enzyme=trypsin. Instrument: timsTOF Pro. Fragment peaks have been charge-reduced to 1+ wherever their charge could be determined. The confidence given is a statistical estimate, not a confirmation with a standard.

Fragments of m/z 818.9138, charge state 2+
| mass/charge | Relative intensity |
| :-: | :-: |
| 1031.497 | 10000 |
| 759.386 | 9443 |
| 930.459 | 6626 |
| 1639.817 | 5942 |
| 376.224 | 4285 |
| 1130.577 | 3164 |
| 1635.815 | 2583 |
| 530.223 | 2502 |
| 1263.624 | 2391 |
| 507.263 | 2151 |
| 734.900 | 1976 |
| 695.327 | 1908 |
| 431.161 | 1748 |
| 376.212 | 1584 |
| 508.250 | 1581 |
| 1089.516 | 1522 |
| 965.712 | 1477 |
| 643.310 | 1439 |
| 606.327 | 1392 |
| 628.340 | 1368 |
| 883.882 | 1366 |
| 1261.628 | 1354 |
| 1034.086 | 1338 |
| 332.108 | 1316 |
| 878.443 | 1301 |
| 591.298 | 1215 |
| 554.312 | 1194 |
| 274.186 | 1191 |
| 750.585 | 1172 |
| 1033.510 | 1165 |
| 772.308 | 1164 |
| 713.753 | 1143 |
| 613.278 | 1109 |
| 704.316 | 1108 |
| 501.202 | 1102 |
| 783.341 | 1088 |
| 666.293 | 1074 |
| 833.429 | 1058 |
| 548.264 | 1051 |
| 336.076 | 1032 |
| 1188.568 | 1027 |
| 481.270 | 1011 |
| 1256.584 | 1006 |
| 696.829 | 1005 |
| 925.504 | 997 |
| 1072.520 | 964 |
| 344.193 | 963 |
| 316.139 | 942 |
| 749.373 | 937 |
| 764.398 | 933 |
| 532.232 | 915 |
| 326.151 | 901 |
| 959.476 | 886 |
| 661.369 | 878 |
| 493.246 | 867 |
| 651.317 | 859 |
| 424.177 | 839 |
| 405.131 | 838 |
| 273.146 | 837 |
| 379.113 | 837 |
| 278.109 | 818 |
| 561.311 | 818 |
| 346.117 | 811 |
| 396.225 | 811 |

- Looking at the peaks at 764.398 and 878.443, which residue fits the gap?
  The interval measures 114.045 and matches asparagine (N), residue mass 114.043.

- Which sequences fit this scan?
  LVYMVTGNPASDEIK (confidence 99%)

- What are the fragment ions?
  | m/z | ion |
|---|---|
| 332.108 | SDE internal |
| 376.224 | b3 |
| 493.246 | VYMV internal |
| 507.263 | b4 |
| 591.298 | y5 |
| 606.327 | b5 |
| 613.278 | PASDEI internal |
| 704.316 | y13-NH3(2+) |
| 759.386 | y7 |
| 764.398 | b7 |
| 878.443 | b8 |
| 930.459 | y9 |
| 1031.497 | y10 |
| 1130.577 | y11 |
| 1261.628 | y12 |

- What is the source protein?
  von Willebrand factor (VWF, P04275), residues 1603 to 1617.

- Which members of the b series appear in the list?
  b3, b4, b5, b7 and b8.